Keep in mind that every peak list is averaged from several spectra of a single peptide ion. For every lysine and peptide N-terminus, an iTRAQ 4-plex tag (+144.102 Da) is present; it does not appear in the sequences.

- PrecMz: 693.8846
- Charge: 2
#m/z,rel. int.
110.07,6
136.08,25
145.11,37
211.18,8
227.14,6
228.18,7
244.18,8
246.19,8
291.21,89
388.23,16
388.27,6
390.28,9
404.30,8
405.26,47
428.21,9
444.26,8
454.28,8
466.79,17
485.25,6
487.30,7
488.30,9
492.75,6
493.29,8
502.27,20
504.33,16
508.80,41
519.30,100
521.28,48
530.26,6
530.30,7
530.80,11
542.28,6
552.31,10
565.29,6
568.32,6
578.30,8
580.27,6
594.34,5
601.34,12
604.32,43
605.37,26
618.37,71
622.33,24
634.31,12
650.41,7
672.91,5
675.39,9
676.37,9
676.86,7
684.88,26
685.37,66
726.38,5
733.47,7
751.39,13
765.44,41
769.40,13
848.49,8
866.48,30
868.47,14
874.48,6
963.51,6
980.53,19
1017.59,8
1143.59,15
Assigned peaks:
m/z 136.08: Y immonium
m/z 145.11: cleaved tag
m/z 244.18: b1+
m/z 291.21: y1+
m/z 388.23: y2-NH3+
m/z 405.26: y2+
m/z 493.29: a3+
m/z 502.27: y3-NH3+
m/z 519.30: y3+
m/z 521.28: b3+
m/z 594.34: a4+
m/z 601.34: y4-NH3+
m/z 604.32: b4-H2O+
m/z 618.37: y4+
m/z 622.33: b4+
m/z 684.88: p-H2O++
m/z 685.37: p-NH3++
m/z 751.39: b5-H2O+
m/z 765.44: y5+
m/z 769.40: b5+
m/z 866.48: y6+
m/z 868.47: b6+
m/z 963.51: y7-NH3+
m/z 980.53: y7+
m/z 1143.59: y8+
Likeliest peptide: VYNTFVNNK - secure
Chemical formula: C58[13C]6H99N15[15N]2O17; Share of listed intensity explained: 69%; Cleavages seen: 8 of 8; Residues the ladder does not order: none

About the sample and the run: The sample under study is from Plasmodium falciparum. These are HCD spectra.